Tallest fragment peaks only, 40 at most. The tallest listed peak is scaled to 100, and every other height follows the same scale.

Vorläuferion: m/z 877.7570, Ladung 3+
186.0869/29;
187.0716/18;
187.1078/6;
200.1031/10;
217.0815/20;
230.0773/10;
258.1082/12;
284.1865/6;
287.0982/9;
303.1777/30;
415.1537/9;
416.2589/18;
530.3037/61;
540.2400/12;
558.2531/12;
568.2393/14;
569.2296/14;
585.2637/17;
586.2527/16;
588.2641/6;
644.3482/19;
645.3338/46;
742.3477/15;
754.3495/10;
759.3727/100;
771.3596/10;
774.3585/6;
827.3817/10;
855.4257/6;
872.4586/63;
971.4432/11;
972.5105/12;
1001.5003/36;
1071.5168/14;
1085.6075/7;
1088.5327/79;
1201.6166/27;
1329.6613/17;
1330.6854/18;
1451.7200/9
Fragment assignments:
186.0869,b2
187.0716,int. EG
187.1078,int. SV
217.0815,int. SE
230.0773,int. ND
258.1082,int. EGA
287.0982,int. NDG
303.1777,y2
415.1537,b4
416.2589,y3
530.3037,y4
568.2393,b6-NH3
585.2637,b6
645.3338,y5
742.3477,y6-NH3
759.3727,y6
771.3596,b8
855.4257,y7-NH3
872.4586,y7
971.4432,b10
1001.5003,y8
1088.5327,y9
1201.6166,y10
Top candidate: NANDGISVAQ(deam)TTEGALSEINN(deam)NLQR
Probability correct: 0.40
Other contenders: NANDGISVAQTTEGALSEINN(deam)NLQR picked at isotope +1 (0.25); NANDGISVAQ(deam)TTEGALSEIN(deam)NNLQR (0.10); N(deam)ANDGISVAQTTEGALSEINN(deam)NLQR (0.10)
Protein's organism: Escherichia coli
Measured neutral mass: 2630.249 Da

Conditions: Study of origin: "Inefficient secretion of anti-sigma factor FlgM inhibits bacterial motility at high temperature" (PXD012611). Organism: Escherichia coli. Proteolysis was carried out with trypsin. Source instrument: Q Exactive.